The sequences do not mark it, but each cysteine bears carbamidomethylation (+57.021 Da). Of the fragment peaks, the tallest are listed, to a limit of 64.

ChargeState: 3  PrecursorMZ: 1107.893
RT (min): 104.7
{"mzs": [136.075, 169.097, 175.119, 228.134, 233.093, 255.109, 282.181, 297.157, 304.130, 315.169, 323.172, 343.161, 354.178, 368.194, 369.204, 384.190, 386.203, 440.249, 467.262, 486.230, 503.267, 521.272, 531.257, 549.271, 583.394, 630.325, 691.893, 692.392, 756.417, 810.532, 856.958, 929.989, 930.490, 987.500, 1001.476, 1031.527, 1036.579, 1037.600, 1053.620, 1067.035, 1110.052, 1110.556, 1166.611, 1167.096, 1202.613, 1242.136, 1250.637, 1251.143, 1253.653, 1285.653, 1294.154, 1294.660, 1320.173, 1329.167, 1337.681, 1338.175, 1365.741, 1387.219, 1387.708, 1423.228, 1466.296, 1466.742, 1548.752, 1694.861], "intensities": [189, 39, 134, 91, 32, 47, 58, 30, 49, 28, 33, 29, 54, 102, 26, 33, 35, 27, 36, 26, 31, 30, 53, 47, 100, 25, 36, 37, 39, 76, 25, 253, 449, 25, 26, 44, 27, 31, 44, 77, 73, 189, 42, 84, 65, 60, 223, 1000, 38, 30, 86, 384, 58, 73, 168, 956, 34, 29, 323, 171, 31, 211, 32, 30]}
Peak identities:
175.119,y1 +R
583.394,y5
810.532,y7 +AR
1053.620,y9 +NE
691.893,y12(2+) +LSE
756.417,y13(2+) +E
929.989,y16(2+) +FAE
987.500,y17(2+) +D
1110.052,y20(2+) +SAS
1166.611,y21(2+) +L
1250.637,y23(2+) +PA
1294.154,y24(2+) +S
1337.681,y25(2+) +S
1387.219,y26(2+) +V
228.134,b3 +GGL
549.271,b6 +YSA
1036.579,y9-NH3
1365.741,y12-NH3
1694.861,y15-NH3
1242.136,y23-NH3(2+)
1285.653,y24-NH3(2+)
1329.167,y25-NH3(2+)
531.257,b6-H2O
630.325,b7-H2O
521.272,a6
282.181,internal PAL
343.161,internal SSPA
440.249,internal PALSA
136.075,immonium Y
692.392,y12(2+) M+1
930.490,y16(2+) M+1
1110.556,y20(2+) M+1
Peptide candidates:
1) GGLYSAVSSPALSASDFAEELSENEARPVVLR (fairly confident)
Chemical formula: C144H229N39O51
Monoisotopic mass: 3320.6525 Da
Matched intensity: 40%
Bonds covered: 15 of 31
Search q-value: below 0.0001
Species: Toxoplasma gondii
Observed mass: 3320.657 Da
Order not shown by the fragments: G1-L3, Y4-A6, P10-A11, S13-S15, F17-E19, L21-E23, N24-E25, A26-R27, P28-L31

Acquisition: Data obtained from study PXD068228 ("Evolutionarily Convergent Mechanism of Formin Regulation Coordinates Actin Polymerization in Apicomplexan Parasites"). The sample material stems from Toxoplasma gondii ME49. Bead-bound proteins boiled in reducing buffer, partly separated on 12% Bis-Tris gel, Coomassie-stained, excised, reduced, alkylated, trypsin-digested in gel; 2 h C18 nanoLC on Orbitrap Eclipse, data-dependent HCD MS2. Recorded for this sample: strain: ME49; extract: in-gel tryptic digest. Peptides were generated by digestion with trypsin. Tandem mass spectra were obtained on Orbitrap Eclipse.